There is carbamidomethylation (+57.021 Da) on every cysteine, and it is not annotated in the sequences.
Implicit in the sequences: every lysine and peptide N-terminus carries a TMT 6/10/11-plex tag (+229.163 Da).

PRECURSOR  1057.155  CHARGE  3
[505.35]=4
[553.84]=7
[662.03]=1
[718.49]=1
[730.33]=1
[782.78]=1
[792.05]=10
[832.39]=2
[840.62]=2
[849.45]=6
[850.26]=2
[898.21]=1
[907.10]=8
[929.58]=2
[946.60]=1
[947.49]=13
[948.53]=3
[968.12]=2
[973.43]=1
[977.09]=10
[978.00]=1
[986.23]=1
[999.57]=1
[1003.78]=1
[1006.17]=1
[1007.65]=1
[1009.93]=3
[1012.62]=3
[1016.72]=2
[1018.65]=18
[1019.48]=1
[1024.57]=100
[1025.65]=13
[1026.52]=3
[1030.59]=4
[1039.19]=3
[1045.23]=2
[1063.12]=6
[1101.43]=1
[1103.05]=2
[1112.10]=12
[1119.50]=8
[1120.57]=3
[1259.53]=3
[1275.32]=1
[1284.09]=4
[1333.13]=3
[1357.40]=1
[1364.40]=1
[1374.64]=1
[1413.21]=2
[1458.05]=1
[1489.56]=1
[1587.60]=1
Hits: {"DLGSTEDGDGT(+79.97)DDFLTDKEDEK": "98%"}
Elemental formula: C121[13C]12H209N27[15N]3O56P | Explained intensity: 69% | Cleavages seen: 8 of 21 | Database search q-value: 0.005 | Protein match: Surfeit locus protein 2 (SURF2, Q15527) | Organism: Homo sapiens | Residues whose order the peaks leave open: D1-E6, G8-D9, G10-T11, F14-D17, K18-D20, E21-K22
Matched peaks:
[505.35]=4 y(2)
[553.84]=7 y(5)++
[662.03]=1 unassigned
[718.49]=1 unassigned
[730.33]=1 unassigned
[782.78]=1 unassigned
[792.05]=10 y(9)++
[832.39]=2 b(6)
[840.62]=2 unassigned
[849.45]=6 y(10)++
[850.26]=2 unassigned
[898.21]=1 unassigned
[907.10]=8 y(11)++
[929.58]=2 unassigned
[946.60]=1 unassigned
[947.49]=13 b(7)
[948.53]=3 unassigned
[968.12]=2 unassigned
[973.43]=1 unassigned
[977.09]=10 y(13)-H3PO4++
[978.00]=1 unassigned
[986.23]=1 unassigned
[999.57]=1 unassigned
[1003.78]=1 unassigned
[1006.17]=1 unassigned
[1007.65]=1 unassigned
[1009.93]=3 unassigned
[1012.62]=3 unassigned
[1016.72]=2 unassigned
[1018.65]=18 unassigned
[1019.48]=1 unassigned
[1024.57]=100 precursor-H3PO4+++
[1025.65]=13 unassigned
[1026.52]=3 unassigned
[1030.59]=4 unassigned
[1039.19]=3 unassigned
[1045.23]=2 unassigned
[1063.12]=6 y(15)-H3PO4++
[1101.43]=1 unassigned
[1103.05]=2 unassigned
[1112.10]=12 y(15)++
[1119.50]=8 b(9)
[1120.57]=3 unassigned
[1259.53]=3 b(11)-H3PO4
[1275.32]=1 unassigned
[1284.09]=4 b(20)-H3PO4++
[1333.13]=3 b(20)++
[1357.40]=1 unassigned
[1364.40]=1 unassigned
[1374.64]=1 b(12)-H3PO4
[1413.21]=2 unassigned
[1458.05]=1 unassigned
[1489.56]=1 b(13)-H3PO4
[1587.60]=1 unassigned

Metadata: Sample origin: Homo sapiens. Proteolytic enzyme: trypsin. Instrument and fragmentation method: Orbitrap Fusion Lumos, CID. Expect fragment mass errors of up to 0.5 m/z.